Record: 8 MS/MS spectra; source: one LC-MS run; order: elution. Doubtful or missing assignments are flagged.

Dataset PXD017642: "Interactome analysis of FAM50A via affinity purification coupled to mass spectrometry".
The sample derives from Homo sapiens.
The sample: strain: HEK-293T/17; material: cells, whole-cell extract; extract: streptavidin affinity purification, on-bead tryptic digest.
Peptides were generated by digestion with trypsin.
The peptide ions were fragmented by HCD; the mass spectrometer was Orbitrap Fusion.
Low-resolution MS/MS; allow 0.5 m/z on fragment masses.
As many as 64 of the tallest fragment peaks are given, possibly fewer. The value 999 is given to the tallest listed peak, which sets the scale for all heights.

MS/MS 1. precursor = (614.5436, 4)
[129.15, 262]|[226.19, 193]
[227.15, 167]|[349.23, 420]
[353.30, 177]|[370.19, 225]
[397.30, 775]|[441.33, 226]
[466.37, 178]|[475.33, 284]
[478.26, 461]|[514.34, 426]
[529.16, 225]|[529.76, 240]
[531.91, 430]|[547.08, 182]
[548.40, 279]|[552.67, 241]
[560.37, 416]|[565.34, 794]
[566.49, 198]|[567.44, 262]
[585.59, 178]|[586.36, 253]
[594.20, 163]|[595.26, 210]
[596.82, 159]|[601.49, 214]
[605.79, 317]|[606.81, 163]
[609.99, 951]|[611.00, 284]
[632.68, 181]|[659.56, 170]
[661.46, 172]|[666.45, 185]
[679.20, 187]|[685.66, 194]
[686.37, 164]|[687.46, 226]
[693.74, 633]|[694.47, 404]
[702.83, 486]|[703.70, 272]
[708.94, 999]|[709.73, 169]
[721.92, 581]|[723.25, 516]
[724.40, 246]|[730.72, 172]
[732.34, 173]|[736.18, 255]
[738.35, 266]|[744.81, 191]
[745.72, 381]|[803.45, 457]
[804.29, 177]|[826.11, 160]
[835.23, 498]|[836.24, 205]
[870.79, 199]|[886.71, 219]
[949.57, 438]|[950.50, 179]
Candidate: ENSGAAEKPVTIHATPEGTSEACR, 90%
Protein: Insulin-like growth factor 2 mRNA-binding protein 2 (IGF2BP2, Q9Y6M1); Position in protein: 233-256; Precursor neutral mass: 2454.145 Da
Annotation: y5 at 565.34, y7 at 723.25, y16²⁺ at 835.23, y4 at 478.26, y9 at 949.57, y3 at 349.23, b14-H2O²⁺ at 694.47, y9²⁺ at 475.33, y7+i at 724.40, b4-H2O at 370.19, y5+i at 566.49, y6 or y19³⁺ at 666.45, y9+i at 950.50, y13²⁺ at 686.37

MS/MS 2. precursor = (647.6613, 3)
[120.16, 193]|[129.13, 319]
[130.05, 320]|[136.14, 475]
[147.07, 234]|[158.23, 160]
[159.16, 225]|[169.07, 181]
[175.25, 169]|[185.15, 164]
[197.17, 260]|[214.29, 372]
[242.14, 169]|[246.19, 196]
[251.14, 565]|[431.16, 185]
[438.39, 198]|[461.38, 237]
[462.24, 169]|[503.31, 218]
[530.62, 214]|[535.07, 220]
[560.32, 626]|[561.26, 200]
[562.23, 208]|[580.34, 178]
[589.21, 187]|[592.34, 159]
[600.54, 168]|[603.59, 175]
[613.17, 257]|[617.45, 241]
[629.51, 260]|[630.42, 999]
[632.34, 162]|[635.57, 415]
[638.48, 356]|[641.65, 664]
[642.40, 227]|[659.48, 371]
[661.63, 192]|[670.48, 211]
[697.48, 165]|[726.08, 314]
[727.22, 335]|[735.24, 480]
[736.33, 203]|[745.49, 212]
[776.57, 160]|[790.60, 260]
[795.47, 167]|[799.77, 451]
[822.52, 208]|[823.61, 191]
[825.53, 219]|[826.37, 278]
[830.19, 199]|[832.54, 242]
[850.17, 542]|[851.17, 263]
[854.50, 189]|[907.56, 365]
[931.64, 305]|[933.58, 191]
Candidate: no reliable match
Precursor neutral mass: 1939.962 Da

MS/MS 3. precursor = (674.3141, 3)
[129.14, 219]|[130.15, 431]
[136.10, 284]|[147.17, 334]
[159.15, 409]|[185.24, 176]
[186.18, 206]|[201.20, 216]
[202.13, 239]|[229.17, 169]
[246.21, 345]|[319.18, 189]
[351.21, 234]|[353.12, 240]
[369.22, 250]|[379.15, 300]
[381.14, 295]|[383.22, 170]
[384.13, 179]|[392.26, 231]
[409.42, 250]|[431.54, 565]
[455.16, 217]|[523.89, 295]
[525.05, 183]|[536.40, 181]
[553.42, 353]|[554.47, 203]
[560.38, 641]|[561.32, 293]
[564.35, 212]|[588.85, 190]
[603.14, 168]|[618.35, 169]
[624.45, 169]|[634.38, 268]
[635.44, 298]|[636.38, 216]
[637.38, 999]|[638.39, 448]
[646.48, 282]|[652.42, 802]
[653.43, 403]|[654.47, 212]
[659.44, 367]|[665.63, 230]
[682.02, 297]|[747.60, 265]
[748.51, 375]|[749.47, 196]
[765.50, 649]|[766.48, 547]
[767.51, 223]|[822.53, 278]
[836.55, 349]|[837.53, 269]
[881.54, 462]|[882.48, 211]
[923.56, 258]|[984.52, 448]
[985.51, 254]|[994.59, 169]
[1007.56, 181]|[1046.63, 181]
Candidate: QAHLCVLASNCDEPMYVK, 90%
Protein: Small ribosomal subunit protein eS12 (RPS12, P25398); Position in protein: 46-63; Precursor neutral mass: 2019.920 Da
Annotation: y5 at 637.38, b6 at 652.42, b7 at 765.50, y6 at 766.48, y7 at 881.54, y5+i at 638.39, y8 at 984.52, y1-NH3 at 130.15, b6+i at 653.43, b7-NH3 or y6-H2O at 748.51, b5 at 553.42, b8 at 836.55, y2 at 246.21, y1 at 147.17, immonium Y at 136.10, b6-H2O at 634.38, b9 at 923.56, y8+i at 985.51, y3 at 409.42, y3-NH3 at 392.26, y6+i at 767.51, y1-H2O at 129.14, y7+i at 882.48, b3-H2O or y5²⁺ at 319.18, a6 at 624.45

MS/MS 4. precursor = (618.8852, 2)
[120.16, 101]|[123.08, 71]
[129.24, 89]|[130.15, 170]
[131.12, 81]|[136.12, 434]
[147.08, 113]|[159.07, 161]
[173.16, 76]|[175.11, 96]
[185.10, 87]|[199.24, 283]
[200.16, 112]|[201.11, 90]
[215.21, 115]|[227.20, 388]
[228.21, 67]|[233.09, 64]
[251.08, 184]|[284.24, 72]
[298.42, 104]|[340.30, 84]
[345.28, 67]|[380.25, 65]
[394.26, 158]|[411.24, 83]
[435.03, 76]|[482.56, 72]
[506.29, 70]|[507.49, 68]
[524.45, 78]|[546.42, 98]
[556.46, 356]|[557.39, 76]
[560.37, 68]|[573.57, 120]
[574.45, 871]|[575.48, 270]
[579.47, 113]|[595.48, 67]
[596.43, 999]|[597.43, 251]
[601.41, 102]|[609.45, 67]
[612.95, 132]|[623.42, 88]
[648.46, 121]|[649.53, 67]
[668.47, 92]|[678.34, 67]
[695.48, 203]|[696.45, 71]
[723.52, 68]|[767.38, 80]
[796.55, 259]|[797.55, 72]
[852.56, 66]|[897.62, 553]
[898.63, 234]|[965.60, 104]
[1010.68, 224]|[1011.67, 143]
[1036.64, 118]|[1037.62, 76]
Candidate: ILITTVPPNLR, 90%
Formula: C57H101N15O15; Precursor error: -3.5 ppm; Share of listed intensity explained: 40%; Protein: Interleukin enhancer-binding factor 2 (ILF2, Q12905); Position in protein: 175-185; Precursor neutral mass: 1235.756 Da; Order not shown by the fragments: P7-L10
Annotation: y5 at 596.43, y8 at 897.62, b2 at 227.20, a2 at 199.24, y7 at 796.55, y5+i at 597.43, y8+i at 898.63, y9 at 1010.68, y6 at 695.48, y9+i at 1011.67, y1 at 175.11, b6-H2O at 623.42, b3 at 340.30, b5-H2O at 524.45, y7+i at 797.55, y6+i at 696.45

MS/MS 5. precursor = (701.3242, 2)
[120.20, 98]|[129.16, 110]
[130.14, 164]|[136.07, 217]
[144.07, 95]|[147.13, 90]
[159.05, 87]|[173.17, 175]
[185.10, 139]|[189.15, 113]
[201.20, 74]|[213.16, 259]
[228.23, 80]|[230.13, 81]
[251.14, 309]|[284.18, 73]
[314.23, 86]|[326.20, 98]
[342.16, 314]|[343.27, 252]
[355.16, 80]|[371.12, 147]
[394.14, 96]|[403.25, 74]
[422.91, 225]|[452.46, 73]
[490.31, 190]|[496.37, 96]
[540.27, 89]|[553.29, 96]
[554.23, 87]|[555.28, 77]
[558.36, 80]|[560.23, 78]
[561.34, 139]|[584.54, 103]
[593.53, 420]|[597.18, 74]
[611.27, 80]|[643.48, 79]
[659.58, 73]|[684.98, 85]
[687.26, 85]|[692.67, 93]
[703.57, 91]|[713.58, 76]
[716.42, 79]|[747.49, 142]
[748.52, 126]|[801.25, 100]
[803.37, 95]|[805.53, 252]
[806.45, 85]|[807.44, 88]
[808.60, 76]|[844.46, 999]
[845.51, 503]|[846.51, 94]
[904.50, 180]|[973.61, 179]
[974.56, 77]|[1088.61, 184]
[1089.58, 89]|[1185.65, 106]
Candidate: DTPDEPWAFPAR, 99%
Formula: C64H88N16O20; Precursor error: -1.6 ppm; Share of listed intensity explained: 47%; Protein: Staphylococcal nuclease domain-containing protein 1 (SND1, Q7KZF4); Position in protein: 72-83; Precursor neutral mass: 1400.634 Da; Order not shown by the fragments: D1-T2, P10-R12
Annotation: y7 at 844.46, y7+i at 845.51, y10²⁺ at 593.53, y3 at 343.27, y7²⁺ at 422.91, y4 at 490.31, y9 at 1088.61, y8 at 973.61, y6 at 747.49, y5 at 561.34, a2 at 189.15, y10 at 1185.65, y3-NH3 at 326.20, immonium F at 120.20, precursor-H2O²⁺ at 692.67, b5-H2O at 540.27, y9+i at 1089.58, immonium W at 159.05, b3 at 314.23, b5 at 558.36, y2-H2O at 228.23, y8+i at 974.56

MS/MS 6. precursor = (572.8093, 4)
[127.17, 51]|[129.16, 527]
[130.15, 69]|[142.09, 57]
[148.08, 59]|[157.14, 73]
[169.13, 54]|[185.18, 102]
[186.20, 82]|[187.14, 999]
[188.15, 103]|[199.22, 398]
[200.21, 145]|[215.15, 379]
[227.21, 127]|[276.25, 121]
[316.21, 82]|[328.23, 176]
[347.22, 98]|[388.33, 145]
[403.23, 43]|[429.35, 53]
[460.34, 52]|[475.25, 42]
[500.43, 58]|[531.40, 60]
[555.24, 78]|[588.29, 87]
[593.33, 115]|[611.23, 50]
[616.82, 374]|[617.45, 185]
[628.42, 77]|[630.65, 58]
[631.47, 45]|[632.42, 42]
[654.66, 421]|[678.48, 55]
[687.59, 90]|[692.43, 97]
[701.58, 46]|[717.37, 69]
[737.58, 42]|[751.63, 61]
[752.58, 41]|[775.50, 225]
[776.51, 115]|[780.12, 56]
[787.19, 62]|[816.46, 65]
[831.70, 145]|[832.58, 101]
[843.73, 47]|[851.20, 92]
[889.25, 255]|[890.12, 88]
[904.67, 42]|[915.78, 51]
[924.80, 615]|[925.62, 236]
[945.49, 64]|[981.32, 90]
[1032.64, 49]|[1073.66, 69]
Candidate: DVIIADCGKIEVEKPFAIAKE, 90%
Protein: Peptidyl-prolyl cis-trans isomerase B (PPIB, P23284); Position in protein: 196-216; Precursor neutral mass: 2287.208 Da
Annotation: a2 at 187.14, y17²⁺ at 924.80, y18³⁺ at 654.66, b2 at 215.15, y17³⁺ at 616.82, y16²⁺ at 889.25, y7 at 775.50, b3 at 328.23, y15²⁺ at 831.70, y7²⁺ at 388.33, y2 at 276.25, y16³⁺ at 593.33, y7+i at 776.51, y3 at 347.22, y19³⁺ at 692.43, y18²⁺ at 981.32, y12²⁺ at 687.59, y13²⁺ at 751.63, y5 at 531.40, y1 at 148.08, y14²⁺ at 780.12, y4 at 460.34, y9 at 1032.64

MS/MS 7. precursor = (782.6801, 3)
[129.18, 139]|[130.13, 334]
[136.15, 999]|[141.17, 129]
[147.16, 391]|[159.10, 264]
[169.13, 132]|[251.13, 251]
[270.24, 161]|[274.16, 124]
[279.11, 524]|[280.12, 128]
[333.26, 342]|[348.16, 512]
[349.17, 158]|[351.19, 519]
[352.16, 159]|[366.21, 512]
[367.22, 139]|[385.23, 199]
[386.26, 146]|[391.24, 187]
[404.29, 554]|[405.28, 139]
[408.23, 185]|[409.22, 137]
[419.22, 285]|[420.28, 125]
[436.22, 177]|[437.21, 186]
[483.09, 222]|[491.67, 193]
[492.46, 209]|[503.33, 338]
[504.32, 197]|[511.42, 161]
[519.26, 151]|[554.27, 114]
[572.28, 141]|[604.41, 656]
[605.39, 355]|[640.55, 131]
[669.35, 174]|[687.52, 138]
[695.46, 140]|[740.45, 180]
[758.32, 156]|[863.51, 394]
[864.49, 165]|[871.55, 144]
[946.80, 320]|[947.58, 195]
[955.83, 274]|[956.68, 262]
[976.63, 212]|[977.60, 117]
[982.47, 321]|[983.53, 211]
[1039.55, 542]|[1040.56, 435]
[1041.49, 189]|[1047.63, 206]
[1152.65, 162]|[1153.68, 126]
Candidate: no reliable match
Precursor neutral mass: 2345.018 Da

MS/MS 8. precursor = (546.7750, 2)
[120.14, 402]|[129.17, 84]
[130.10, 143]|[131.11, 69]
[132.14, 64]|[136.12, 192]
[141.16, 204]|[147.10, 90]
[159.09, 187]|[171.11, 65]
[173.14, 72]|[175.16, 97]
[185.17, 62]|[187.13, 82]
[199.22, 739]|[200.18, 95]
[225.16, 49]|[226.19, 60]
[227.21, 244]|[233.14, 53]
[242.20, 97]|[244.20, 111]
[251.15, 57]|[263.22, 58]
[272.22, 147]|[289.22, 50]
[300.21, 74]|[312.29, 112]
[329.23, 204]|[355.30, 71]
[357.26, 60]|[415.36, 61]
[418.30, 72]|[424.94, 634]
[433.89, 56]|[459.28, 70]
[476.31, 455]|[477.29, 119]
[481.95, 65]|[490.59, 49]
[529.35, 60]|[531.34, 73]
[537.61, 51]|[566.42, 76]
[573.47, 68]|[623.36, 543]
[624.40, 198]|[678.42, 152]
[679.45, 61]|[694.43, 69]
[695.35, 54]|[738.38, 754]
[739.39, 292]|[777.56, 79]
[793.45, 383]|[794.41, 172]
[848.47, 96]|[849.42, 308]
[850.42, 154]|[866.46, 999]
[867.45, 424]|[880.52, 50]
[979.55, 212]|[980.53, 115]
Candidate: LWDFIENR, 90%
Formula: C51H73N13O14; Precursor error: -4.2 ppm; Share of listed intensity explained: 20%; Protein: E3 ubiquitin-protein ligase makorin-2 (MKRN2, Q9H000); Position in protein: 378-385; Precursor neutral mass: 1091.535 Da; Order not shown by the fragments: none
Annotation: immonium F at 120.14, y6 at 793.45, y7 at 979.55, immonium W at 159.09, y6+i at 794.41, y5 at 678.42, a2 or y2-NH3 at 272.22, y7+i at 980.53, y1 at 175.16, b2 at 300.21, y4 at 531.34, y3 at 418.30, y5+i at 679.45, b3 at 415.36, y2 at 289.22